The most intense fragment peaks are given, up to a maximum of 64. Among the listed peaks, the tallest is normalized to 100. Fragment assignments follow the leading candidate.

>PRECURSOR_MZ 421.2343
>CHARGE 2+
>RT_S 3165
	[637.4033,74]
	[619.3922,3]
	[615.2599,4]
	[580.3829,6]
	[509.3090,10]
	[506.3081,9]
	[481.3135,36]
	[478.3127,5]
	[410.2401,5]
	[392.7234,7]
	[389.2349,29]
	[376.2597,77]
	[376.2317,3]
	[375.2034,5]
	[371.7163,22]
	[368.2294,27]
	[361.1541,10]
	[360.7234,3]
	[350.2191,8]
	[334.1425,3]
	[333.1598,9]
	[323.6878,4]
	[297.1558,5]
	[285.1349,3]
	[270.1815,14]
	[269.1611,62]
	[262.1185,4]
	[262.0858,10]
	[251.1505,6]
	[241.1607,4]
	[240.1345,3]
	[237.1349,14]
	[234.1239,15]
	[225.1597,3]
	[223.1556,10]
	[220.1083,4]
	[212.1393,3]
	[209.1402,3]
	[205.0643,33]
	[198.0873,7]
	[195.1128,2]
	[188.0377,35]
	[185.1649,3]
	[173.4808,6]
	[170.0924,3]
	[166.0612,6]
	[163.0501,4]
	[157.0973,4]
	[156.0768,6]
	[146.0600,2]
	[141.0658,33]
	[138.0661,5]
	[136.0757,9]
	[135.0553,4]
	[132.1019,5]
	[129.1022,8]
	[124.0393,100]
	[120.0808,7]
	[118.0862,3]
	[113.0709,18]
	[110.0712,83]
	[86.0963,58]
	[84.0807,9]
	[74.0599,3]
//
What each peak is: 132.10 (y1+ +I), 269.16 (y2+ +H), 368.23 (y3+ +V), 481.31 (y4+ +I), 241.16 (y4++), 580.38 (y5+ +V), 637.40 (y6+ +G), 392.72 (y7++ +M(+15.99)), 205.06 (b2+ +GM(+15.99)), 262.09 (b3+ +G), 361.15 (b4+ +V), 251.15 (y2-H2O+), 350.22 (y3-H2O+), 360.72 (y7-CH4SO++), 141.07 (b2-CH4SO+), 198.09 (b3-CH4SO+), 297.16 (b4-CH4SO+), 410.24 (b5-CH4SO+), 509.31 (b6-CH4SO+), 333.16 (a4+), 389.23 (precursor-CH4SO++), 129.10 (internal-GV-CO), 157.10 (internal-GV), 209.14 (internal-VH-CO), 237.13 (internal-VH), 270.18 (internal-GVI), 86.10 (immonium L/I), 110.07 (immonium H)
ID: GM(+15.99)GVIVHI
Match probability: 0.99
Alternatives: -
Precursor mass error: +1.5 ppm; Intensity explained: 59%; Precursor neutral mass: 840.454 Da; Residues whose order the peaks leave open: none

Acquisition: The sample analysed here came from Homo sapiens. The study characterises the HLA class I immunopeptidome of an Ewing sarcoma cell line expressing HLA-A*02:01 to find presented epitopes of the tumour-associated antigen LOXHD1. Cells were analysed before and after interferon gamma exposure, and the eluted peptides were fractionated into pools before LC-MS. Sample details: run type: fraction series; strain: SK-N-MC expressing HLA-A*02:01; material: cells; health: Ewing sarcoma; treatment: interferon gamma; dose: 100 IU/mL; time: 24 h; extract: HLA class I peptides (bb7.2 immunoprecipitation); fraction: 4. Protease: none. Acquisition: HCD on Orbitrap Fusion.